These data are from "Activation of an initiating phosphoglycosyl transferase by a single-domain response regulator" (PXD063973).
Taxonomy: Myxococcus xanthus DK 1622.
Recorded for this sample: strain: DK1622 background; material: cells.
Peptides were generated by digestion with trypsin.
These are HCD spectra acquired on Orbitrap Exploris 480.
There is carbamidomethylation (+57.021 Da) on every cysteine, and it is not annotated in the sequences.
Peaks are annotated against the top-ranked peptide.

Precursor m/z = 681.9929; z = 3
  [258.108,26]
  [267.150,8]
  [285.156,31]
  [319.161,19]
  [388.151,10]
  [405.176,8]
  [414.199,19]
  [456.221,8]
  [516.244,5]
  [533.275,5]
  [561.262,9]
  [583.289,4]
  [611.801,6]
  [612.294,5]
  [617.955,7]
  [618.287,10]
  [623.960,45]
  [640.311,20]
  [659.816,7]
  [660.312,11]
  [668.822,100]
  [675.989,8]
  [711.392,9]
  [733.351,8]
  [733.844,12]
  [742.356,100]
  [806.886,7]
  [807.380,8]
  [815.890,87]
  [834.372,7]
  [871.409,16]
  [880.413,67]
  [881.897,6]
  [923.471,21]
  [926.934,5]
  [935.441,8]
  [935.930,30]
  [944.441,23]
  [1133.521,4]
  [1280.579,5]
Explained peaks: 319.161 -> y3, 456.221 -> y4, 711.392 -> y6, 923.471 -> y8, 583.289 -> y10++, 611.801 -> y11++, 640.311 -> y12++, 668.822 -> y13++, 742.356 -> y14++, 815.890 -> y15++, 880.413 -> y16++, 944.441 -> y17++, 285.156 -> b3, 414.199 -> b4, 561.262 -> b5, 659.816 -> y13-H2O++, 660.312 -> y13-NH3++, 733.351 -> y14-H2O++, 733.844 -> y14-NH3++, 806.886 -> y15-H2O++, 807.380 -> y15-NH3++, 871.409 -> y16-H2O++, 935.441 -> y17-H2O++, 935.930 -> y17-NH3++, 533.275 -> a5, 675.989 -> parent-H2O+++, 258.108 -> internal QE, 405.176 -> internal QEF
Top candidate: GVQEFFGGGNQPDRVHDGK
Chance of being right: 0.99
Monoisotopic mass: 2042.9559 Da
Intensity explained: 85%
Bonds covered: 12 of 18
From protein: DUF676 domain-containing protein (MXAN_2037, Q1DAQ6)
Measured neutral mass: 2042.957 Da
Stretches of unproven order: G1-V2, N10-Q11, P12-D13, R14-V15, D17-K19